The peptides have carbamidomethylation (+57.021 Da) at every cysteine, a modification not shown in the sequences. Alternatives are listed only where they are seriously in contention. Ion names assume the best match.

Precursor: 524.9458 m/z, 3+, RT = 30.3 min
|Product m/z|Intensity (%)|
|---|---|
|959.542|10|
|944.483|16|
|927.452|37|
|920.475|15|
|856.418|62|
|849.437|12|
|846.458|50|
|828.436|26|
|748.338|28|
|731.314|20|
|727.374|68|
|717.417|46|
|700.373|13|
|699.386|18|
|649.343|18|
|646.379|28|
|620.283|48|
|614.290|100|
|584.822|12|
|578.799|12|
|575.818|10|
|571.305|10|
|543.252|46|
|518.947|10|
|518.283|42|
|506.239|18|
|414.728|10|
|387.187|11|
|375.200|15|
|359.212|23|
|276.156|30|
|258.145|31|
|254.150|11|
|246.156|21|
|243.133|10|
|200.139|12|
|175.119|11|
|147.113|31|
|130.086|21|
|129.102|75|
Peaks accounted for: 147.11 = y1 +K | 276.16 = y2 +E | 518.28 = y4 +LE | 646.38 = y5 +K | 717.42 = y6 +A | 359.21 = y6²⁺ | 846.46 = y7 +E | 959.54 = y8 +L | 543.25 = b4 | 614.29 = b5 +A | 727.37 = b6 +L | 856.42 = b7 +E | 927.45 = b8 +A | 584.82 = b10²⁺ +KL | 649.34 = b11²⁺ +E | 129.10 = y1-H2O | 130.09 = y1-NH3 | 258.15 = y2-H2O | 387.19 = y3-H2O | 414.73 = y7-H2O²⁺ | 571.31 = y10-H2O²⁺ | 575.82 = b10-H2O²⁺ | 518.95 = parent-H2O³⁺ | 200.14 = int AK | 243.13 = int LE
Interpretation: ERQEALEAKLEEK
Chance of being right: 0.99
Runners-up: n/a
Monoisotopic mass: 1571.8155 Da | Intensity explained: 74% | Neutral mass: 1571.816 Da

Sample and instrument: Sample: Homo sapiens. Experimental condition: strain: U2OS; treatment: untreated; time: 0 h; extract: His10-SUMO-2 conjugate purification (denaturing). Proteolysis was carried out with trypsin. Fragmented by HCD.